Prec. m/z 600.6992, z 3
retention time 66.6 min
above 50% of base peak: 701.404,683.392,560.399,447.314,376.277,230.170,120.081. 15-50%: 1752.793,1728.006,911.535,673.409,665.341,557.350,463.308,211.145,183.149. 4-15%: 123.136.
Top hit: [TMT6plex]-VIDGSPIEVTLAK[TMT6plex] (confidence 99%)
Theoretical neutral mass: 1799.0810 Da
Matched intensity: 78%
Bond coverage: 6 of 12
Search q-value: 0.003
Observed mass: 1799.076 Da
Residues whose order the peaks leave open: V1-D3, G4-S5, P6-I7, E8-T10
Peaks accounted for:
m/z 376.277: y1 +K[TMT6plex]
m/z 447.314: y2 +A
m/z 560.399: y3 +L
m/z 557.350: b3 +[TMT6plex]-VID
m/z 701.404: b5 +GS
m/z 911.535: b7 +PI
m/z 683.392: b5-H2O
m/z 673.409: a5
m/z 183.149: internal PI-CO
m/z 211.145: internal PI
m/z 230.170: cleaved tag

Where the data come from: The sample was taken from Danio rerio. Digestion of the proteins employed trypsin. The instrument was Q Exactive.